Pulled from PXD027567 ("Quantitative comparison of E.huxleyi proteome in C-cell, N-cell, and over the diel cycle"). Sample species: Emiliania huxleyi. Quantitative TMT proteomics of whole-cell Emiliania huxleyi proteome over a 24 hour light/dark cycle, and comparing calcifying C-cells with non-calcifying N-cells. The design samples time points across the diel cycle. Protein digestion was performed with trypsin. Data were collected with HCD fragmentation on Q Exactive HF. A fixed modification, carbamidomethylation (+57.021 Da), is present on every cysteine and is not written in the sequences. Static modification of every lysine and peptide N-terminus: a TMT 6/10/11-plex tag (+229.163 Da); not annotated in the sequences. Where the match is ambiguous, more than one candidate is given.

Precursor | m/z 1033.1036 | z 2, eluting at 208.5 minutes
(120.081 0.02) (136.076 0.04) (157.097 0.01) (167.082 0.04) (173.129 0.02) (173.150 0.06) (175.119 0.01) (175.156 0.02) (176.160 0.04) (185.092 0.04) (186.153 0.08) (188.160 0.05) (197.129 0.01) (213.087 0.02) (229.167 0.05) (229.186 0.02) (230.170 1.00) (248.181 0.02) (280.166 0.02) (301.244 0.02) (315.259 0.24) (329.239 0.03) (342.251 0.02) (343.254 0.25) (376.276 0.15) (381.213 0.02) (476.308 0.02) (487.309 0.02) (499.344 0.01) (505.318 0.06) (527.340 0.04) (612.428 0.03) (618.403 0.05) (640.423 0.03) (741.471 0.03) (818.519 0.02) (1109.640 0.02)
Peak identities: 376.28 [y1 +K], 505.32 [y2 +E], 618.40 [y3 +L], 818.52 [y5 +SL], 1109.64 [y8 +GYA], 343.25 [b1 +L], 527.34 [b3 +PS], 640.42 [b4 +L], 741.47 [b5 +T], 487.31 [y2-H2O], 315.26 [a1], 499.34 [a3], 612.43 [a4], 136.08 [Y immonium], 230.17 [whole tag]
Matches:
1) LPSLTAGSGYASLLEK [0.99]
Molecular formula: C88[13C]8H159N19[15N]2O28
Share of listed intensity explained: 76%
Cleavages seen: 9 of 15
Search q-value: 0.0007
Precursor neutral mass: 2064.193 Da
Order taken from the database: P2-S3, A6-S8, G9-A11, S12-L13